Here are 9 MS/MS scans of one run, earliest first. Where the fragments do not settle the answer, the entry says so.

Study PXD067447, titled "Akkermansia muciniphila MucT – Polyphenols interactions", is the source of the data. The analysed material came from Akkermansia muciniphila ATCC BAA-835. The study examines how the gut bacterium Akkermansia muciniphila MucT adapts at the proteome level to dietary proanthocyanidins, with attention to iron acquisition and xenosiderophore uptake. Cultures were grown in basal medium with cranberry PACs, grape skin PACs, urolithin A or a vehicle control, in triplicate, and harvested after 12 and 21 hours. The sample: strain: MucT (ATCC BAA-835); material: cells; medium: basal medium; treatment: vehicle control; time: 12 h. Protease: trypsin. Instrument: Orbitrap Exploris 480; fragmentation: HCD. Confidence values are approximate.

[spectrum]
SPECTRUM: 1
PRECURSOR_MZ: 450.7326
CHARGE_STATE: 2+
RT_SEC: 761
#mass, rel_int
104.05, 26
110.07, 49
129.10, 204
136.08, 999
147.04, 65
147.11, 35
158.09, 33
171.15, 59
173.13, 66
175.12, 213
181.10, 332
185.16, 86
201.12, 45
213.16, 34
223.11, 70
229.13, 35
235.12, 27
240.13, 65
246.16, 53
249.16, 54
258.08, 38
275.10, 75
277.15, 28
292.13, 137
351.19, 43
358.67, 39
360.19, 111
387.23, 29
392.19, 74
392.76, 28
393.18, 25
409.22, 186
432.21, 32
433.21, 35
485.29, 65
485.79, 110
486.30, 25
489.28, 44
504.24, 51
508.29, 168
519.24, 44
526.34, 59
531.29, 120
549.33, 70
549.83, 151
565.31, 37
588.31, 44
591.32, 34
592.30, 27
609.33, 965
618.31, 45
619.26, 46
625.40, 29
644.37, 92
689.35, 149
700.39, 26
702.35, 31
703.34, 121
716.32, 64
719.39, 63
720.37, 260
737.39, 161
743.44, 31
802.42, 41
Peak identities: Imm-Y 136.08, y1-NH3 158.09, int TV-CO 173.13, y1 175.12, int TV 201.12, y2-NH3 229.13, y2 246.16, b2-NH3 275.10, b2 292.13, y6-H2O^2 360.19, y3-NH3 392.19, y3 409.22, y4 508.29, y5-H2O 591.32, y5-NH3 592.30, y5 609.33, y6-H2O 719.39, y6-NH3 720.37, y6 737.39
Rank 1: YQTVYAR (confident, 99%)
Modifications: none
Precursor error: +0.6 ppm
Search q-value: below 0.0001
Measured neutral mass: 899.451 Da

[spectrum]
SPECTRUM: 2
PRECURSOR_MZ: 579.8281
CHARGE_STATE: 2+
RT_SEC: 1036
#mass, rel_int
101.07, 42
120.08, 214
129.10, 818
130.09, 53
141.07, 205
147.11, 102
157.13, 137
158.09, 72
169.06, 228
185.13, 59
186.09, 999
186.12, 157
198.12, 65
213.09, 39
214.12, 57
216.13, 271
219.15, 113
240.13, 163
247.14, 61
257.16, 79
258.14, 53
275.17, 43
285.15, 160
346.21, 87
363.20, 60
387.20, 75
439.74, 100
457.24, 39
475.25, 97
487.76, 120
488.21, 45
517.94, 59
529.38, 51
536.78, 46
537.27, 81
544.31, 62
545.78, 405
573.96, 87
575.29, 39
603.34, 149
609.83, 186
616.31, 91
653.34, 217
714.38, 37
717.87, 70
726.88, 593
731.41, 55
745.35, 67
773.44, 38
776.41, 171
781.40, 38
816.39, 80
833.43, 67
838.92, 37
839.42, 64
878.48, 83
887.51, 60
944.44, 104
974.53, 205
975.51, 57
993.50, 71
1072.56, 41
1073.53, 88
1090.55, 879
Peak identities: y1-H2O 129.10, y1-NH3 130.09, y1 147.11, a2 157.13, b2 185.13, y8^2 487.76, y4 529.38, y9^2 544.31, y6 773.44, y7 887.51, y8 974.53
Rank 1: ALSNEDLRLK (fairly confident, 90%)
Modifications: none
Precursor error: +1.0 ppm
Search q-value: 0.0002
Measured neutral mass: 1157.642 Da
Probable second peptide in the scan: ANVFSKPDFQKEAQK (3+), giving b2 186.09, y2 275.17, b3 285.15, y3 346.21, y4 475.25, y5 603.34, y6 731.41, y7 878.48, y8 993.50, y9 1090.55

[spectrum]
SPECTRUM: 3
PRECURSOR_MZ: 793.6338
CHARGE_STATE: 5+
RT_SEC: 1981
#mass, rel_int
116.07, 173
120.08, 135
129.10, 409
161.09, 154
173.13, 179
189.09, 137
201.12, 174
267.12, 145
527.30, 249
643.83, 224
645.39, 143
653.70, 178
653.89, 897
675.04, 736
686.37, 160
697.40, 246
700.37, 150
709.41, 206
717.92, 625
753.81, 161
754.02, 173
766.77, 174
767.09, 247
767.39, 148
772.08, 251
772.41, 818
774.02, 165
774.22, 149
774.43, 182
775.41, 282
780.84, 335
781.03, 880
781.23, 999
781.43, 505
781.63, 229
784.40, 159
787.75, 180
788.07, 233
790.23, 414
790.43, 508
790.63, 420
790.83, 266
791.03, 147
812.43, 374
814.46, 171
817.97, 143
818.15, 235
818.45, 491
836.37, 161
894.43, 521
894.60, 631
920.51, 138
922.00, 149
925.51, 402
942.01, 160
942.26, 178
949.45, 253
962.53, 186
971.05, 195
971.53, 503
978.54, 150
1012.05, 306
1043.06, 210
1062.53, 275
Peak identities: a2 173.13, b2 201.12, b12^2 643.83, y11-NH3^2 645.39, y11^2 653.89, y18^3 675.04, b13^2 700.37, y12-NH3^2 709.41, y12^2 717.92, b7 772.41, y21^3 775.41, parent-CH4SO^5 780.84, parent-CH4SO^5 iso1 781.03, parent-CH4SO^5 iso2 781.23, parent-CH4SO^5 iso3 781.43, parent-NH3^5 790.23, parent-NH3^5 iso1 790.43, parent-NH3^5 iso2 790.63, parent-NH3^5 iso3 790.83, y14^2 817.97, b17^2 922.00, b18-H2O^2 962.53, b18^2 971.53, y18^2 1012.05
Rank 1: VTSLEKNQTVADIIKDSVPSGM(+15.99)SIQPGDRVQLLRPR (fairly confident, 90%)
Modifications: oxidation on M22
Precursor error: +2.9 ppm
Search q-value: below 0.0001
Measured neutral mass: 3963.133 Da

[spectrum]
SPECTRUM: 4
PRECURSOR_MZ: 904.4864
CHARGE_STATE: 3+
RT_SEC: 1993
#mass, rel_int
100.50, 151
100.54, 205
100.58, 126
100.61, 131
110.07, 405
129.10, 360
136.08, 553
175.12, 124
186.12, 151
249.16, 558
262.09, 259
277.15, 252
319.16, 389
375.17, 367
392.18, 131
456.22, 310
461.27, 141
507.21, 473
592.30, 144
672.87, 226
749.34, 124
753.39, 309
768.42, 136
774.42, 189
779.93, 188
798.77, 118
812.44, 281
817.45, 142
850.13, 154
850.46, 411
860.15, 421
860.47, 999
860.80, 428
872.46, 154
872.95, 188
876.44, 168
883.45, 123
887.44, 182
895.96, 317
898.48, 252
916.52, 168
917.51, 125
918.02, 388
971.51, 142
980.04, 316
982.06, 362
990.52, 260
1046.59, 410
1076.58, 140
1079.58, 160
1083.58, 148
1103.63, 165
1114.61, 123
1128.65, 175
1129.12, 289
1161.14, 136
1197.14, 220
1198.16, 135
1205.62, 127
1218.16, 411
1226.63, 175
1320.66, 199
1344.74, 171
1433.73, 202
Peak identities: Imm-H 110.07, Imm-Y 136.08, int GK 186.12, a2 249.16, b2 277.15, y3 319.16, b3 392.18, y4 456.22, b4 507.21, y13^2 672.87, b6 749.34, y7 753.39, y15^2 779.93, y22^3 812.44, y23^3 850.13, y23^3 iso1 850.46, b15-H2O^2 872.95, parent-H2O^3 898.48, y17^2 918.02, b17-NH3^2 971.51, b17^2 980.04, y18^2 982.06, b8 990.52, y19^2 1046.59, b21^2 1197.14, y22^2 1218.16, y13 1344.74
Rank 1: YLDDIEKLYTLPARAPVPSLHGKD (confident, 99%)
Modifications: none
Precursor error: +1.6 ppm
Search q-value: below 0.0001
Measured neutral mass: 2710.437 Da

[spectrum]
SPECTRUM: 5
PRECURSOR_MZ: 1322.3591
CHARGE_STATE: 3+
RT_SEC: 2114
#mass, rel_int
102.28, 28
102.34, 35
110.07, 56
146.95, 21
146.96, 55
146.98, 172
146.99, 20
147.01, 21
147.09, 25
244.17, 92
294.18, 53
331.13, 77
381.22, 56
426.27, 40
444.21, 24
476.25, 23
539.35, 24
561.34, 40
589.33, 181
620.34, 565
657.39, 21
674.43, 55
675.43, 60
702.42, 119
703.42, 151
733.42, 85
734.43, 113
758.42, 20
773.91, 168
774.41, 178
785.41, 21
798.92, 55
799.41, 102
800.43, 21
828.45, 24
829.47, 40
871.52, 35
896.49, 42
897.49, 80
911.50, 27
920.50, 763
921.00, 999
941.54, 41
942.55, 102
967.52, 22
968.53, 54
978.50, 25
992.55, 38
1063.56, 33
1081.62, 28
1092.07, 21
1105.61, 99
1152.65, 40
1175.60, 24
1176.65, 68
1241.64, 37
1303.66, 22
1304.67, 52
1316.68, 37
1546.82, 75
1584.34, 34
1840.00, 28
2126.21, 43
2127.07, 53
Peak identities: Imm-H 110.07, y2 244.17, int PPV 294.18, b3 331.13, y3 381.22, b4 444.21, int QVTF 476.25, y14^2 773.91, y14^2 iso1 774.41, y17-H2O^2 911.50, y17^2 920.50, y17^2 iso1 921.00, y11-NH3 1304.67, parent-NH3^3 1316.68, y14 1546.82, y17 1840.00
Rank 1: TNDIAGNISQAKEAGLTVLNDPPVPGAHNTQVTFLHPK (tentative, 60%); alternatively something unlisted (tentative, 40%)
Measured neutral mass: 3964.055 Da

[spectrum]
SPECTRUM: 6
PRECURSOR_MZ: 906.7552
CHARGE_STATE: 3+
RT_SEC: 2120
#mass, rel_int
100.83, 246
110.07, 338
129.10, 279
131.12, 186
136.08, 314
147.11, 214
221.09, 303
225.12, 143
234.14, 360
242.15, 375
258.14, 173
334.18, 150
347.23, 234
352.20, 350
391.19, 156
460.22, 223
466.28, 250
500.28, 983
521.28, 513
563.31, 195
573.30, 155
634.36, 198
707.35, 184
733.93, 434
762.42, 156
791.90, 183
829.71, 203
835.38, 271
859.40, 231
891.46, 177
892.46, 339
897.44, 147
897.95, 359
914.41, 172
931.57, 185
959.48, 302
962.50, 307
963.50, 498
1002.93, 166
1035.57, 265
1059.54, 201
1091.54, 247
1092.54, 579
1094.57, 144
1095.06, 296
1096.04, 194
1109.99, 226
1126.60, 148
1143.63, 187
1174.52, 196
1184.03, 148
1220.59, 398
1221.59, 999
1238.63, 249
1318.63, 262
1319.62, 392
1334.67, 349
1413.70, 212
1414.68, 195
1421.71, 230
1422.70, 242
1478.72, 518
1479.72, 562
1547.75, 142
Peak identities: Imm-H 110.07, y1-H2O 129.10, Imm-Y 136.08, y1 147.11, y2-NH3 258.14, b3 352.20, y4 500.28, y11^2 707.35, y19^3 835.38, b7 859.40, b17^2 1109.99, b9 1174.52, y18^2 1184.03, y11 1413.70
Rank 1: TLHTQYDWEMPEWVRMDPQQK (fairly confident, 90%)
Modifications: none
Precursor error: +2.6 ppm
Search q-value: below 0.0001
Measured neutral mass: 2717.244 Da

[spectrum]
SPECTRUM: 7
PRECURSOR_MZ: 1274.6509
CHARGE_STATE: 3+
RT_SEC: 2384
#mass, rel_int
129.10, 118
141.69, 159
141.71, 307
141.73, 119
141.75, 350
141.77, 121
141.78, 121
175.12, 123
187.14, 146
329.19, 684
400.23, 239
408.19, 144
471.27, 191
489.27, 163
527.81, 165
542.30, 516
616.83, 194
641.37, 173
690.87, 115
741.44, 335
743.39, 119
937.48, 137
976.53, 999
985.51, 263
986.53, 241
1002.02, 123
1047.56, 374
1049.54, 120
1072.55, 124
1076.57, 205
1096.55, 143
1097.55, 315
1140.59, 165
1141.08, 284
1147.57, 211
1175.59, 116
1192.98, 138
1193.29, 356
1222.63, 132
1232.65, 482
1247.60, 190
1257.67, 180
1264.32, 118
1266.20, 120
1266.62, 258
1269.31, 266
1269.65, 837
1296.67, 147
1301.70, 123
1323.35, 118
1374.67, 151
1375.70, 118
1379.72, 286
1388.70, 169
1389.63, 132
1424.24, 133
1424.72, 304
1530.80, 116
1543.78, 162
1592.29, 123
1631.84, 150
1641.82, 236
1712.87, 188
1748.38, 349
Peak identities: y1 175.12, y3 329.19, y4 400.23, int PYF 408.19, y5 471.27, y6 542.30, y13^2 616.83, y7 641.37, b6 743.39, b16-NH3^2 937.48, y10 976.53, b8 985.51, y11 1047.56, b9 1072.55, y20^2 1096.55, b19^2 1140.59, y13 1232.65, y25^2 1375.70, y14 1379.72, b28-H2O^2 1631.84
Rank 1: MDLVQREISKETVTPYFIEYFGQAPTHVAAAPGR (fairly confident, 90%)
Modifications: none
Precursor error: +1.6 ppm
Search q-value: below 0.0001
Measured neutral mass: 3820.931 Da

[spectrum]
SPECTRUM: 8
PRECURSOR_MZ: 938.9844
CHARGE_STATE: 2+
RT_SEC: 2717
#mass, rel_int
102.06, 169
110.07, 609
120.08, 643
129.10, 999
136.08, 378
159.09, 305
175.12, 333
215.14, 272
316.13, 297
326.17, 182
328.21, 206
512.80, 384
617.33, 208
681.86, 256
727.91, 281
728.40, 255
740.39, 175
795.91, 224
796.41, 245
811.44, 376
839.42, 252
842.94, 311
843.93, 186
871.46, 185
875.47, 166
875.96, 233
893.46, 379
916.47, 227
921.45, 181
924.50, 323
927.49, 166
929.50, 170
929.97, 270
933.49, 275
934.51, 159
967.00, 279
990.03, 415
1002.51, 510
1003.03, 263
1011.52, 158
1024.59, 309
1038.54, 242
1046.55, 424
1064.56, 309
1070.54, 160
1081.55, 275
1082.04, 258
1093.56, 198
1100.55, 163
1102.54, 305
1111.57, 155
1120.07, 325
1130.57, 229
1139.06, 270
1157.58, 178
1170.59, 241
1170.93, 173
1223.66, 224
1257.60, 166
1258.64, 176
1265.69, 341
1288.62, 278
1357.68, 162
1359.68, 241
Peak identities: Imm-E 102.06, Imm-H 110.07, Imm-F 120.08, y1 175.12, b2 215.14, parent-H2O^2 929.97, y10 1130.57
Rank 1: TIHFFTDENVGLVQTR (tentative, 50%); alternatively GLEGASSASTSEQRRLAR via the M+1 peak (doubtful, 10%); alternatively something unlisted (tentative, 40%)
More than one sequence is compatible with the scan.
Measured neutral mass: 1875.954 Da

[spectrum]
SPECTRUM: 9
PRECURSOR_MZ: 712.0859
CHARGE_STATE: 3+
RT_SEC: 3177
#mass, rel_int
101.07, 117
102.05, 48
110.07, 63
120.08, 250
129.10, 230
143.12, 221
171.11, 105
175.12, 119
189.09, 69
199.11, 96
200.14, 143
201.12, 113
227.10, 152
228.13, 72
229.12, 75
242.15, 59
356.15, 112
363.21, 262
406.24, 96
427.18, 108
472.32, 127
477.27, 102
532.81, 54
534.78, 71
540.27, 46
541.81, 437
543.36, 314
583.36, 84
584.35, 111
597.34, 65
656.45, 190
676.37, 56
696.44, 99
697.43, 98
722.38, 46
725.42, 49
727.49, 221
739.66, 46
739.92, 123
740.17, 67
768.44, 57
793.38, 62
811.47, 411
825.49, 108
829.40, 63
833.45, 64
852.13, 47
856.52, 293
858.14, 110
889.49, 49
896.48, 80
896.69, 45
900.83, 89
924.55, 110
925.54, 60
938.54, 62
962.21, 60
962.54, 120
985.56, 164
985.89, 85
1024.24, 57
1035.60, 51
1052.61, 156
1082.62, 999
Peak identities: Imm-Q 101.07, Imm-E 102.05, y1 175.12, int PE-CO 199.11, a2 200.14, int LD-CO 201.12, int PE 227.10, b2 228.13, int LD 229.12, int LQ 242.15, int PEE 356.15, b7^2 406.24, int PEEA 427.18, y4 472.32, y10-H2O^2 532.81, y10^2 541.81, y5 543.36, b5 583.36, y6 656.45, b6 696.44, y7 727.49, b7 811.47, y8 856.52, b8 924.55, y9 985.56, b9 1052.61, y10 1082.62
Rank 1: NIKNLLDLQPEEAIAAILR (fairly confident, 90%)
Modifications: none
Precursor error: +9.4 ppm
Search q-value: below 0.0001
Measured neutral mass: 2133.236 Da